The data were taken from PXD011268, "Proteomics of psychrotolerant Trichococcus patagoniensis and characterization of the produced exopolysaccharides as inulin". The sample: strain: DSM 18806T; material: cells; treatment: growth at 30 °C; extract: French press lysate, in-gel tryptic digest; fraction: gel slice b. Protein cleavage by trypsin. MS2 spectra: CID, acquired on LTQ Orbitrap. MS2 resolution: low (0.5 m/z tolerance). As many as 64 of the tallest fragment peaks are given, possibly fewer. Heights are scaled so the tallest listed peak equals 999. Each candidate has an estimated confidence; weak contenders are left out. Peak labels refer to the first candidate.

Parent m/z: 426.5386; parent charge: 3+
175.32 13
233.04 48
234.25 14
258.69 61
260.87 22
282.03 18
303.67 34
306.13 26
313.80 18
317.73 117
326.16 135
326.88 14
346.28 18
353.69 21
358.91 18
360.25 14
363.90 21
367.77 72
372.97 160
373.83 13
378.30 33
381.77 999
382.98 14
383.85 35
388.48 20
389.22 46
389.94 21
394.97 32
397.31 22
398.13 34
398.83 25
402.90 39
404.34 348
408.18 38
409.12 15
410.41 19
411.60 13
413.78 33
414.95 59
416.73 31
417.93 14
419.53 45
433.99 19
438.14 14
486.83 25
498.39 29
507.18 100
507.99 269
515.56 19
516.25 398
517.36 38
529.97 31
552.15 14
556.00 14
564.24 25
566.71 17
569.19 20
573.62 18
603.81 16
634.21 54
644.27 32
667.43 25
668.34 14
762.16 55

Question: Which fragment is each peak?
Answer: 306.13 y2 +MR; 516.25 y4 +PL; 644.27 y5 +Q; 507.18 y8++ +HC(+57.02)A; 634.21 b6; 317.73 b6++; 762.16 b7 +Q; 381.77 b7++; 486.83 b9++ +PL; 372.97 b7-H2O++ or b7-NH3++; 517.36 y4 isotope

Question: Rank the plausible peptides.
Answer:
* AGHHC(+57.02)AQPLMR (0.99)